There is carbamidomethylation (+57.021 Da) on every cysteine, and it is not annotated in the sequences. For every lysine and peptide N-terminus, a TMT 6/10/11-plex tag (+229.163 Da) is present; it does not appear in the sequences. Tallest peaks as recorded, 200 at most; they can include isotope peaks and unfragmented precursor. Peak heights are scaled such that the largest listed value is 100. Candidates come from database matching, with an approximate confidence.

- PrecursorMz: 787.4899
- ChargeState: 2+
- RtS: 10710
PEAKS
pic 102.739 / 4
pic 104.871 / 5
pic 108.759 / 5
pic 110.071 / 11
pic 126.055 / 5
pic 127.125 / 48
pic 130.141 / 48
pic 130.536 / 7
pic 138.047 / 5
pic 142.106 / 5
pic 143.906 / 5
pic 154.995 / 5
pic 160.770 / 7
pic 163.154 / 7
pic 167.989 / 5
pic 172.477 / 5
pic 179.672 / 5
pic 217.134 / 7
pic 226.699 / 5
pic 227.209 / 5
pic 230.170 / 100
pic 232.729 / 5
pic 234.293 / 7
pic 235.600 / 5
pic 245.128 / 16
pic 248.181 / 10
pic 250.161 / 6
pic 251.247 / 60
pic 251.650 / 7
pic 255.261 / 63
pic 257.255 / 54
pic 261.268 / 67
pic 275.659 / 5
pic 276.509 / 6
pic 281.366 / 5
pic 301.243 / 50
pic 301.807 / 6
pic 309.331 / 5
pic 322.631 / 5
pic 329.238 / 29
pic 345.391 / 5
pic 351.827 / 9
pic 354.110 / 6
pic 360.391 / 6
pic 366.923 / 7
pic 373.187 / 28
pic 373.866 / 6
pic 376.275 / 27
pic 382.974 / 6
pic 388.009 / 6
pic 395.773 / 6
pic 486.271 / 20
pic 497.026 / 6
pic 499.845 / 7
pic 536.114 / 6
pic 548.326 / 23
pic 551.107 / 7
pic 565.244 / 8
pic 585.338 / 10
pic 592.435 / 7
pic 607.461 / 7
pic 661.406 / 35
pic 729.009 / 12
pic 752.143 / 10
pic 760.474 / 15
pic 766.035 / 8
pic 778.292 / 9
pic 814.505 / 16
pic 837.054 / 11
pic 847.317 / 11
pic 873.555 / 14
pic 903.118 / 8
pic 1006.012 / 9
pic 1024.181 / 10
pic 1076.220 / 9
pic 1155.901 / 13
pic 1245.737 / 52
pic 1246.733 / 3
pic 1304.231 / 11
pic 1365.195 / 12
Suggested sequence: VPFQLVLGDK [high]
Mods: only the fixed ones
Mass error: +0.5 ppm
Protein: Rieske domain-containing protein (MGAL_10B086507, A0A8B6CDT6)
Residues: 689-698
Species: Mytilus galloprovincialis
Residues whose order the peaks leave open: P2-Q4, G8-D9
Fragment annotation:
127.125  tag reporter
130.141  tag reporter
230.170  whole tag
301.243  a1
329.238  b1
373.187  int(PFQ)
376.275  y1
486.271  int(PFQL)
548.326  y3
585.338  int(PFQLV)
661.406  y4
760.474  y5
814.505  b5
873.555  y6
1245.737  y9
1246.733  y9 13C

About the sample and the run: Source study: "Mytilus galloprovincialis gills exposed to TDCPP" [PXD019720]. This sample is of Mytilus galloprovincialis origin. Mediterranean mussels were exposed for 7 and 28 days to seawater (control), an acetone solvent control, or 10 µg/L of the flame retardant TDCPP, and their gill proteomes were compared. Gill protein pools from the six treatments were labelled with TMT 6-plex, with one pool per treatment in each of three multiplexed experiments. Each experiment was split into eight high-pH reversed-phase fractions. Sample conditions: run type: fraction series; material: gills; mixed conditions: control, solvent control (acetone) and TDCPP 10 µg/L at 7 and 28 days; extract: high pH reversed-phase peptide fraction; fraction: fraction 8. Peptides were generated by digestion with trypsin. The experiment used LTQ Orbitrap Elite as its mass spectrometer.